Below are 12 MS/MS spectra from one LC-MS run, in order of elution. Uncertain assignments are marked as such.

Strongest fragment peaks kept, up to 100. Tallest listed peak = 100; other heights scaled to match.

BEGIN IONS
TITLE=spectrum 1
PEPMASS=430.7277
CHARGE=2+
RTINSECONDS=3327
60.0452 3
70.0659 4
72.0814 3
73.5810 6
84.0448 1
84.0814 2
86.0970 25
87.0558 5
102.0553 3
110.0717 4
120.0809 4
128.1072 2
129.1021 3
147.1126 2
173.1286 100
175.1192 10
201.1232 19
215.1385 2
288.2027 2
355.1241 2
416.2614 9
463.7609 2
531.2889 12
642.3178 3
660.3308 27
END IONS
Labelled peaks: 175.1192 (y1 +R), 288.2027 (y2 +L), 531.2889 (y4 +QD), 660.3308 (y5 +E), 201.1232 (b2 +VT), 642.3178 (y5-H2O), 173.1286 (a2), 72.0814 (immonium V), 84.0448 (immonium E-H2O), 86.0970 (immonium L/I), 102.0553 (immonium E)
Top hit: VTEQDLR - low

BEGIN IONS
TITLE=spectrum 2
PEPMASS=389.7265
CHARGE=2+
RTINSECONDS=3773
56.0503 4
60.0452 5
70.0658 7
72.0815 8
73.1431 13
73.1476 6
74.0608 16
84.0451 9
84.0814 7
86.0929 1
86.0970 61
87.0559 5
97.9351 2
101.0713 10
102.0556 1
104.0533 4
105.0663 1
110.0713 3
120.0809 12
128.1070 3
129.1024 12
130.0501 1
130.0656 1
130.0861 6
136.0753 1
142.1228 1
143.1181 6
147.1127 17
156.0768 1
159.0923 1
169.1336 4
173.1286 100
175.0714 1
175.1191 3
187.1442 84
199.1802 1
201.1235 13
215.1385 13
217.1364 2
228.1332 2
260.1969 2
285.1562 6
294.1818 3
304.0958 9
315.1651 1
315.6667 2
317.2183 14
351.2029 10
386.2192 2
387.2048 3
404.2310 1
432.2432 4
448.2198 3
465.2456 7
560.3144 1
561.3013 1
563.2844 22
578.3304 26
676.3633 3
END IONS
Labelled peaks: no ion series assigned
Top hit: no reliable match

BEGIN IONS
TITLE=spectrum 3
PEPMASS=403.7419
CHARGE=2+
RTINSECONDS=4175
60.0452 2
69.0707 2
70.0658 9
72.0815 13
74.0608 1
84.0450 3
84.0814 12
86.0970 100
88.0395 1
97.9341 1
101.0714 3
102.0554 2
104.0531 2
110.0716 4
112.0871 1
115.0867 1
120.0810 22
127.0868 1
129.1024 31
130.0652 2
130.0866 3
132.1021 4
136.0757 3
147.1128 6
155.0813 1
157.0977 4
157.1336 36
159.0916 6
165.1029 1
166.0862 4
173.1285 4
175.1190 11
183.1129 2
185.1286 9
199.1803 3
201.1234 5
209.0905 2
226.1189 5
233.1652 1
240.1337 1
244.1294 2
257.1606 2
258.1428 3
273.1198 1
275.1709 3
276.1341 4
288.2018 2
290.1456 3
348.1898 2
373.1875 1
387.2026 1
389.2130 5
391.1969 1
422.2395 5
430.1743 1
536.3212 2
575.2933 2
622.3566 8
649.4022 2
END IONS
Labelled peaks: 147.1128 (y1 +K), 275.1709 (y2 +Q), 422.2395 (y3 +F), 622.3566 (y5 +SL), 185.1286 (b2 +AL), 129.1024 (y1-H2O), 130.0866 (y1-NH3), 257.1606 (y2-H2O), 258.1428 (y2-NH3), 157.1336 (a2), 173.1285 (int(LS-CO)), 183.1129 (int(LS-H2O)), 201.1234 (int(LS)), 276.1341 (int(FQ)), 348.1898 (int(SLF)), 60.0452 (immonium S), 84.0450 (immonium Q-NH3), 84.0814 (immonium K-NH3), 86.0970 (immonium L/I), 101.0714 (immonium Q), 120.0810 (immonium F)
Top hit: ALSLFQK - low

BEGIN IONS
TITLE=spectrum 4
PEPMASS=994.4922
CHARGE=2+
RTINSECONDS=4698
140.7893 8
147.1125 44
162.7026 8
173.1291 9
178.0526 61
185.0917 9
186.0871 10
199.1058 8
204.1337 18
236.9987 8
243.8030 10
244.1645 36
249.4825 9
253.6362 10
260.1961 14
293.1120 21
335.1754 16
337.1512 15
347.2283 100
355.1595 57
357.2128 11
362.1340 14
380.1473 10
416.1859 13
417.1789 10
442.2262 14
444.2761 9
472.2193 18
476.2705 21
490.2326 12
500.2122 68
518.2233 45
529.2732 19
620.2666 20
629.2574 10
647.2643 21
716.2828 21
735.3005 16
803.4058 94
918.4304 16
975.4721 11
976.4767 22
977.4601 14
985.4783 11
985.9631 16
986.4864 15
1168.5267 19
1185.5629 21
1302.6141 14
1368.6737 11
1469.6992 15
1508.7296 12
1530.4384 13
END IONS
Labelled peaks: 147.1125 (y1 +K), 204.1337 (y2 +G), 335.1754 (y3 +M), 803.4058 (y8), 918.4304 (y9 +D), 1168.5267 (y11 +SY), 1469.6992 (y14 +TSL), 1185.5629 (b10), 985.4783 (prec-H2O²⁺), 985.9631 (prec-NH3²⁺)
Top hit: KLYNTSLSYDPSGNLMGK - fairly high
Theoretical neutral mass: 1986.9721 Da | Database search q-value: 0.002

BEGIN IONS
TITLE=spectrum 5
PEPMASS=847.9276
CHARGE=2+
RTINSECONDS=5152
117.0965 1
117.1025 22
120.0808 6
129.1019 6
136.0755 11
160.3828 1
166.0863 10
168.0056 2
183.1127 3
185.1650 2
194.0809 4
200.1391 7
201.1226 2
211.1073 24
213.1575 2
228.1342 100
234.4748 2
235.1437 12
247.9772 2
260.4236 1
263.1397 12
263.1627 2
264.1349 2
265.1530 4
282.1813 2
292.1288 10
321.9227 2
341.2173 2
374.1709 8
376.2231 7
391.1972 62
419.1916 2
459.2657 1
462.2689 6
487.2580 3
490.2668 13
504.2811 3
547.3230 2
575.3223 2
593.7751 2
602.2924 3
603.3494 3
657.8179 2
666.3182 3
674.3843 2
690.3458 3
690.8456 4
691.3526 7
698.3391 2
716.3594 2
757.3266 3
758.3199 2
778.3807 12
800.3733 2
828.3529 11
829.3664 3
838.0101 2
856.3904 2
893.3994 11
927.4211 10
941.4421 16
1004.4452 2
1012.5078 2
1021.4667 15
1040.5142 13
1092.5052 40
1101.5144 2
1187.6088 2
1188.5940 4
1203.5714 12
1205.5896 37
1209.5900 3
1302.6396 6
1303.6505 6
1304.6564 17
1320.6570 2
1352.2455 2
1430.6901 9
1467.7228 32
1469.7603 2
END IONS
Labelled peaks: no ion series assigned
Top hit: unidentified

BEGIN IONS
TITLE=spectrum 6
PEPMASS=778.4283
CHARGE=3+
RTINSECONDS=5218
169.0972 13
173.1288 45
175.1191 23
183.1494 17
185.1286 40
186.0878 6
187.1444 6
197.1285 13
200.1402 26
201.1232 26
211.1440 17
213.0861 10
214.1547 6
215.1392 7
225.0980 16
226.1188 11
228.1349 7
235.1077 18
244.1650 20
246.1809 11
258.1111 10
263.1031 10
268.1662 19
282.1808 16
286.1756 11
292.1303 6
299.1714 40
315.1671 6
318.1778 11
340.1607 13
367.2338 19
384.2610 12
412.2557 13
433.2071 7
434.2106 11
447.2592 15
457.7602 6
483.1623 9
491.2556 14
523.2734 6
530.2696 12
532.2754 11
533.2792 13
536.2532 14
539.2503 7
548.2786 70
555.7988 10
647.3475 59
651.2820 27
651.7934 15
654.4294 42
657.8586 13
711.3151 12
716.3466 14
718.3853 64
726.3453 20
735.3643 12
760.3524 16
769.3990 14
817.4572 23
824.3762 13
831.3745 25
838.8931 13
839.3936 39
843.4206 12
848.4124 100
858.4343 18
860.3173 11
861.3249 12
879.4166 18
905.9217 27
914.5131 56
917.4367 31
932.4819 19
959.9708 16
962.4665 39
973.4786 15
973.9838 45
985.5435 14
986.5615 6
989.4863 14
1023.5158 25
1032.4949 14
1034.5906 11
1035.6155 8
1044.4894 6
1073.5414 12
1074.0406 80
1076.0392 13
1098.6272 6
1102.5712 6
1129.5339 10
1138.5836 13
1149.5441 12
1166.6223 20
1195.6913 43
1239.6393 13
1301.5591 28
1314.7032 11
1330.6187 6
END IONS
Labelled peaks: 246.1809 (y2 +VK), 817.4572 (y8), 914.5131 (y9 +P), 457.7602 (y9²⁺), 985.5435 (y10 +A), 1098.6272 (y11 +L), 1195.6913 (y12 +P), 225.0980 (b2 +HS), 539.2503 (b6), 711.3151 (b8 +GD), 839.3936 (b9 +K), 1138.5836 (b12 +VSL), 286.1756 (y3-NH3)
Top hit: HSTGGVGDKVSLPLAPALAVC[Carbamidomethyl]GVK - fairly high
Theoretical neutral mass: 2332.2573 Da | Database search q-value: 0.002 | Protein's organism: Nematostella vectensis

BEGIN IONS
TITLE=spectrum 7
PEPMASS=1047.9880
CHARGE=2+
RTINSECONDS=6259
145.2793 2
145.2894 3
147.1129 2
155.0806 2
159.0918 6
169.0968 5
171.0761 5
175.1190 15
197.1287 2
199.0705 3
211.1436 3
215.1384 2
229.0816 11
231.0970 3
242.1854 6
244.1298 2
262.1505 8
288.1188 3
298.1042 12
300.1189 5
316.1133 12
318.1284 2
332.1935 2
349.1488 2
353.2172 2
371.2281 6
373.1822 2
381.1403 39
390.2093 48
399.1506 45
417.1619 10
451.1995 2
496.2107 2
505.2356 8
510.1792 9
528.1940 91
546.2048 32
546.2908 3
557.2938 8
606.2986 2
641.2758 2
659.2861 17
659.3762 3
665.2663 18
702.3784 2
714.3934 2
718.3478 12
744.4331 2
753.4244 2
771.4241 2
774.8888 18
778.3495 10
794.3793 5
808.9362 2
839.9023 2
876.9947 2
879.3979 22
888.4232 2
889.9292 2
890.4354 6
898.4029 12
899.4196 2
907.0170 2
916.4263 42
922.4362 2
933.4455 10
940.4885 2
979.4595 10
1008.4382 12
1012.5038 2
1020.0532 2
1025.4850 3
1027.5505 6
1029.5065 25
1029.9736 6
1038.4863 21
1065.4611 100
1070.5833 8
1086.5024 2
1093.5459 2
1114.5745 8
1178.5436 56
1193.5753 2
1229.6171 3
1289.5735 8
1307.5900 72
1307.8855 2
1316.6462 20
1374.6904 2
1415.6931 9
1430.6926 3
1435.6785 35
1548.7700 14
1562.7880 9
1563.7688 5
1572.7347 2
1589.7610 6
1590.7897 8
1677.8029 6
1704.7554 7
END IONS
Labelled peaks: no ion series assigned
Top hit: not identified

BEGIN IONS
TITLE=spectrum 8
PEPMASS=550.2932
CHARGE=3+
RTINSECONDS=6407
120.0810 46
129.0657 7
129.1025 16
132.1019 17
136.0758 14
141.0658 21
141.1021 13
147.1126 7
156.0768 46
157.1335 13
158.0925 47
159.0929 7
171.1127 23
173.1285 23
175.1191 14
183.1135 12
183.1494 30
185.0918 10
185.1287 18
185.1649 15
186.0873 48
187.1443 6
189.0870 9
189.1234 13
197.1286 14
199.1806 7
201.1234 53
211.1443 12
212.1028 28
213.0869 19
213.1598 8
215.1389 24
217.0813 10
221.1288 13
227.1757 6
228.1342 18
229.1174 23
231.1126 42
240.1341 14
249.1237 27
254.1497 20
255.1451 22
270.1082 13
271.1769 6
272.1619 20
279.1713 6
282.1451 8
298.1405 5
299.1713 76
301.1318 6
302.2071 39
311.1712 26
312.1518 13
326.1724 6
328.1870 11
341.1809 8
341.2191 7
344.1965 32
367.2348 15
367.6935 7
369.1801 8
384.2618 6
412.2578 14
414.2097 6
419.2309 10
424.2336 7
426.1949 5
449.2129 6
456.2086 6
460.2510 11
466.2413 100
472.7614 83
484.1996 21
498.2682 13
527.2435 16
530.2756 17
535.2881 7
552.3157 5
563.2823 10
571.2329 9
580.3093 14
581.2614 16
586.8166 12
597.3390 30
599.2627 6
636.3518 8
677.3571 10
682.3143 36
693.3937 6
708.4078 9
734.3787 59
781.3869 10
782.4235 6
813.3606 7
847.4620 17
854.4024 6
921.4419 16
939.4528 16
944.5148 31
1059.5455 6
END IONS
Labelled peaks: no ion series assigned
Top hit: no peptide assigned

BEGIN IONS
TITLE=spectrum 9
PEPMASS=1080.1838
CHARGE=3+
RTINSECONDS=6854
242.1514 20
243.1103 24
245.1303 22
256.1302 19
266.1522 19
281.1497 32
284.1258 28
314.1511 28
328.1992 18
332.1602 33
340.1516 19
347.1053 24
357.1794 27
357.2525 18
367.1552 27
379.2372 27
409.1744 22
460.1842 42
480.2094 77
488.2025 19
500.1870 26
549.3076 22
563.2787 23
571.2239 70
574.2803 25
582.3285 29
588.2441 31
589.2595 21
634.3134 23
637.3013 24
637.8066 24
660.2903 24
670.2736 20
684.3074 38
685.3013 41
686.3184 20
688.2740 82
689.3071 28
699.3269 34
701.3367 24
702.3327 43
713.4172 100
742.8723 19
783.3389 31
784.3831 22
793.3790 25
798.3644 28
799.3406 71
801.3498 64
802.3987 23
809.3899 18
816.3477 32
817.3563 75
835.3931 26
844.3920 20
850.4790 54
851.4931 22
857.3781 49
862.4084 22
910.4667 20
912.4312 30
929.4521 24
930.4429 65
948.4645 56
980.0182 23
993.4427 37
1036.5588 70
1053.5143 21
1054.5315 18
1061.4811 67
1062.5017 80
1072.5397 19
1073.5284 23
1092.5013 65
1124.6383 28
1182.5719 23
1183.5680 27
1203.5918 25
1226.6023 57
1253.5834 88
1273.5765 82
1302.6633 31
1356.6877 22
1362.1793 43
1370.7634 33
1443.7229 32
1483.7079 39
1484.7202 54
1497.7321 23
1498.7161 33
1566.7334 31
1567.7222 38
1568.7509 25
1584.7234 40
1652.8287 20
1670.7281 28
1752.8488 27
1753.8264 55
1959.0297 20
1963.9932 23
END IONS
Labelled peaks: no ion series assigned
Top hit: not identified

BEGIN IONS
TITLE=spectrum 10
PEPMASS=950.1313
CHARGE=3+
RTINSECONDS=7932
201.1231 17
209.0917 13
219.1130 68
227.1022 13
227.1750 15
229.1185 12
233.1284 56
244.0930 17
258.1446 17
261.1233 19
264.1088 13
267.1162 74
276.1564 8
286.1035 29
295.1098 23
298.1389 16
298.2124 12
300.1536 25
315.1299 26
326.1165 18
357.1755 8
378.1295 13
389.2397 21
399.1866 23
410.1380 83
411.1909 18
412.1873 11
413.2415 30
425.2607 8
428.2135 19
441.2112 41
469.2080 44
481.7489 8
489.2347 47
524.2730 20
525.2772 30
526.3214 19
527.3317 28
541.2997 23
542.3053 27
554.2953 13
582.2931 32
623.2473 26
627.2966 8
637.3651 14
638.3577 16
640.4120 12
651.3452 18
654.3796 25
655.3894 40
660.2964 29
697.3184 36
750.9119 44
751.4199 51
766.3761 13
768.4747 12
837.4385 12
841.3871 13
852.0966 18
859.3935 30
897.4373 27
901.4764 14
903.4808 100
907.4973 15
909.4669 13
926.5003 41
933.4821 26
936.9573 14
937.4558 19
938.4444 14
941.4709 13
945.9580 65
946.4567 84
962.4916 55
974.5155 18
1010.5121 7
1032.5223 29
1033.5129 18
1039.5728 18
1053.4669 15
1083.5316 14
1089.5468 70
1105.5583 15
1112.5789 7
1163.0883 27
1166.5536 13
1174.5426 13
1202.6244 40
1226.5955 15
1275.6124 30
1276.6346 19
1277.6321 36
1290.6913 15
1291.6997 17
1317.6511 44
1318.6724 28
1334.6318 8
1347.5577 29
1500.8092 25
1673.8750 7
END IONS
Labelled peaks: 276.1564 (y2 +EK), 389.2397 (y3 +L), 926.5003 (y7), 1039.5728 (y8 +I), 1290.6913 (y11 +GGH), 1500.8092 (y13 +PI), 750.9119 (y13²⁺), 974.5155 (y17²⁺), 1105.5583 (y19²⁺ +FD), 1163.0883 (y20²⁺ +D), 295.1098 (b2 +YM), 410.1380 (b3 +D), 1347.5577 (b11), 258.1446 (y2-H2O), 909.4669 (y7-NH3), 1277.6321 (b22-H2O²⁺), 267.1162 (a2), 751.4199 (y13²⁺ iso1), 1291.6997 (y11 iso1)
Top hit: YMDIDFDFKGDPIGGHIFNYLLEK via the M+1 peak - fairly high
Theoretical neutral mass: 2846.3626 Da

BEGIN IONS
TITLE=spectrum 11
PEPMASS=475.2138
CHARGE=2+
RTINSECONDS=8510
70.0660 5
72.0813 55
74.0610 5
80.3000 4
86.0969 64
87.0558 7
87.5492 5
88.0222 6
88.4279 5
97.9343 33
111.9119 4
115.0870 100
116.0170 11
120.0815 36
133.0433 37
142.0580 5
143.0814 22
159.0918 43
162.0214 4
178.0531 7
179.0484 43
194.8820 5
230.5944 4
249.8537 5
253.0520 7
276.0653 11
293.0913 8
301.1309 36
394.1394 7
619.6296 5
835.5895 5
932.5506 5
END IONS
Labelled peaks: no ion series assigned
Top hit: no peptide assigned

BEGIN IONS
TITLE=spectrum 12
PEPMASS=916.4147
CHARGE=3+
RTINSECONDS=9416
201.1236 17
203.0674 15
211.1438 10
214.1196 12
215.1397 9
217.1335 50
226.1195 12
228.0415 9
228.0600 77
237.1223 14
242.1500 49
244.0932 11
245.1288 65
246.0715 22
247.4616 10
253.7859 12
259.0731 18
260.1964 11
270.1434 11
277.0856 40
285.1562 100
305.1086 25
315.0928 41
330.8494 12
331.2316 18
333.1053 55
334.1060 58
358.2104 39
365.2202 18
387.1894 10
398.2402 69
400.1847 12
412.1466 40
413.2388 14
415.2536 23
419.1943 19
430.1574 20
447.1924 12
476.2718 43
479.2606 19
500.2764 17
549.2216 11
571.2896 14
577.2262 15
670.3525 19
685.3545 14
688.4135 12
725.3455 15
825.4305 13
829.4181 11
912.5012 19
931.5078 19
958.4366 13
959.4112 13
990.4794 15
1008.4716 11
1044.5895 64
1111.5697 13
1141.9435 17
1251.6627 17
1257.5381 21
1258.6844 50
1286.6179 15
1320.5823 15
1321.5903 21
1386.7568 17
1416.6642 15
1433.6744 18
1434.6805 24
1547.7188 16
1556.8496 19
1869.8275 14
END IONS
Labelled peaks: no ion series assigned
Top hit: none found

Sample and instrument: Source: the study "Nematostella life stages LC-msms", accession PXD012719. The sample under study is from Nematostella vectensis. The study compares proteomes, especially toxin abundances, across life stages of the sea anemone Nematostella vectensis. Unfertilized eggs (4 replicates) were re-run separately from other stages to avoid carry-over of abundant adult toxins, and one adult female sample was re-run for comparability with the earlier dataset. Peptides were generated by digestion with trypsin. Fragmentation by HCD; spectra measured on Q Exactive.